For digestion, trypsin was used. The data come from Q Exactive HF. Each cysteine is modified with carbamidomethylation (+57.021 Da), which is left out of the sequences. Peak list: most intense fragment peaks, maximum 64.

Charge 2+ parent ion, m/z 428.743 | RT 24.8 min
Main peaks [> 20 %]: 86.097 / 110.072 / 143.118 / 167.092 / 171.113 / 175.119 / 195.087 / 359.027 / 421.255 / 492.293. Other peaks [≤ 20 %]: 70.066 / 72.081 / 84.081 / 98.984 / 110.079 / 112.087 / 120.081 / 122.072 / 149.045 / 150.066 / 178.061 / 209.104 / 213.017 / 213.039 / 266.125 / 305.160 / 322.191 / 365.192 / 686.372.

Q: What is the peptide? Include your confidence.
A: GLGHAVFR
Reliability: 99%
Other possibilities: n/a

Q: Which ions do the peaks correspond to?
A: 175.119: y1 | 322.191: y2 | 421.255: y3 | 492.293: y4 | 686.372: y6 | 171.113: b2 | 365.192: b4 | 305.160: y2-NH3 | 143.118: a2 | 167.092: int GH-CO | 195.087: int GH | 209.104: int HA | 266.125: int GHA | 72.081: V immonium | 86.097: L/I immonium | 110.072: H immonium | 112.087: R-NH3 immonium | 120.081: F immonium